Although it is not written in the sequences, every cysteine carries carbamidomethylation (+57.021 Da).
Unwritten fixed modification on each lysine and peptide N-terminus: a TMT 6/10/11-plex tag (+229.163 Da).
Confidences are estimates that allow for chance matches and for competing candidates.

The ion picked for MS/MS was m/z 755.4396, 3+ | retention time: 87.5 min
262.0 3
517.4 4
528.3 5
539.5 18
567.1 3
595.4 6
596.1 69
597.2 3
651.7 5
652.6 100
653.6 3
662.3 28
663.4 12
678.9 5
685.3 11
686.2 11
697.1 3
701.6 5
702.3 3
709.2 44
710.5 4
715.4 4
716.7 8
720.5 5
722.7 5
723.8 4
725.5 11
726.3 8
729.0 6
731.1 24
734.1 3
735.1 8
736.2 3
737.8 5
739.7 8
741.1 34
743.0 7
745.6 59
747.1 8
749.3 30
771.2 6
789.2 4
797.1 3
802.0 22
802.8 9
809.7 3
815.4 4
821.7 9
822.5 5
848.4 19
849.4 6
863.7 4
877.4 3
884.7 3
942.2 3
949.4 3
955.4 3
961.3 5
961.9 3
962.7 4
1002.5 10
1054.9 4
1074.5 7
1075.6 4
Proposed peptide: QLGPPVQQIILVSPM(ox)GVSR
Confidence: very likely, 90%
Alternative assignments: -
Mods: oxidation on M15
Formula: C98[13C]4H175N26[15N]O28S
Monoisotopic mass: 2263.2925 Da
Mass error: +2.0 ppm
Explained intensity: 54%
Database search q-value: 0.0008
Protein: General vesicular transport factor p115 (Uso1, Q9Z1Z0)
Protein positions: 152-170
Taxon: Mus musculus
Neutral mass: 2263.297 Da
Peak annotations: {"y2": 262.0, "y6": 662.3, "y7": 749.3, "y8": 848.4, "y10": 1074.5, "b3": 528.3, "b6": 821.7, "b7": 949.4, "b8++": 539.5, "b9++": 596.1, "b10++": 652.6, "b11++": 709.2, "b13++": 802.0, "b17++": 1002.5, "y6 iso1": 663.4, "b6 iso1": 822.5, "y8 iso1": 849.4, "y10 iso1": 1075.6}

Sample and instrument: Organism(s): Mus musculus. The proteins underwent trypsin digestion. Instrument: Orbitrap Fusion Lumos; fragmentation: CID. MS2 resolution: low (0.5 m/z tolerance).